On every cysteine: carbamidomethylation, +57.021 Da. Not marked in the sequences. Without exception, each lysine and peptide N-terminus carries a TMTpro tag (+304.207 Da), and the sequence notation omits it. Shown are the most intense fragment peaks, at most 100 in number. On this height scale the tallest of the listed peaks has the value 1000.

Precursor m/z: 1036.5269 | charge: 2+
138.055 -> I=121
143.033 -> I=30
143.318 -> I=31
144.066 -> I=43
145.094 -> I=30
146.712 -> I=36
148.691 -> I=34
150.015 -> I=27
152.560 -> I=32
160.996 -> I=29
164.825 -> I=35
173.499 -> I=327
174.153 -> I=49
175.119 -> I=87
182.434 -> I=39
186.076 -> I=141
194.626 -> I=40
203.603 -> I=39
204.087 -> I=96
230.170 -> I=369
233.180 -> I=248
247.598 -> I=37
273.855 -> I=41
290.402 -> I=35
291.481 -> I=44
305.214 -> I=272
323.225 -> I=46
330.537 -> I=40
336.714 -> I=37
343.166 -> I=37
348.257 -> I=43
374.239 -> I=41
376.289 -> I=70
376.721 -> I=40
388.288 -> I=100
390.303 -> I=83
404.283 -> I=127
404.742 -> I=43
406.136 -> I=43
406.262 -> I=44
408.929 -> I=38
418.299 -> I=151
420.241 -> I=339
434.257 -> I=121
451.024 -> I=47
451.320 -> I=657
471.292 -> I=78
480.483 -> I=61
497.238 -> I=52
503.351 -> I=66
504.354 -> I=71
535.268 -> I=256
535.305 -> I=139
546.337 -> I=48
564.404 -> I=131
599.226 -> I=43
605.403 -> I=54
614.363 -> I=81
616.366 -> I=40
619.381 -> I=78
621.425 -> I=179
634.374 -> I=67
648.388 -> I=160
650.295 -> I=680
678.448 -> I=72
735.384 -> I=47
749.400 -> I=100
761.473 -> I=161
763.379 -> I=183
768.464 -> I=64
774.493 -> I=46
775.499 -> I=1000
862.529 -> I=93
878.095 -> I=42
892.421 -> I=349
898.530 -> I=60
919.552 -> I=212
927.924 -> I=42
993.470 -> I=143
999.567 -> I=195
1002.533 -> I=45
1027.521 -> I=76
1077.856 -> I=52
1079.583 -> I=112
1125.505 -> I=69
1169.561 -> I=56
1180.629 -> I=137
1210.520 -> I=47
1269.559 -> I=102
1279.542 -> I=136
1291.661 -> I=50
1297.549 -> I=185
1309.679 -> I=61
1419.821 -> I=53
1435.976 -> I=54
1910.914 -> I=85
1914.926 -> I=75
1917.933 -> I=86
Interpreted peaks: 451.320 (y(1)) | 564.404 (y(2)) | 621.425 (y(3)) | 678.448 (y(4)) | 775.499 (y(5)) | 862.529 (y(6)) | 919.552 (y(7)) | 1079.583 (y(8)) | 1180.629 (y(9)) | 1309.679 (y(10)) | 420.241 (b(1)) | 535.268 (b(2)) | 650.295 (b(3)) | 763.379 (b(4)) | 892.421 (b(5)) | 993.470 (b(6)) | 1210.520 (b(8)) | 1297.549 (b(9)) | 1291.661 (y(10)-18) | 1279.542 (b(9)-18) | 735.384 (a(4)) | 1269.559 (a(9)) | 1027.521 (p-18^2+) | 406.136 (internal-TCGS) | 305.214 (tag ion)
Assignment: DDDLETCGSPGGLK
Confidence: 0.99
Elemental formula: C74[13C]14H144N18[15N]4O32S
Calculated mass: 2071.0389 Da
Precursor mass error: +0.2 ppm
Share of listed intensity explained: 50%
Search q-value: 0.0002
Protein: Leucine rich repeat and fibronectin type III domain containing 2 (Lrfn2, A0ABK0L7V1)
Residues: 282-295
Protein's organism: Rattus norvegicus
Order not fixed by the main ion series: none

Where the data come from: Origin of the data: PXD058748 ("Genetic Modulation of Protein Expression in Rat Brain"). The sample comes from Rattus norvegicus. The digest was prepared with trypsin. Fragmentation: HCD; instrument: Orbitrap Fusion.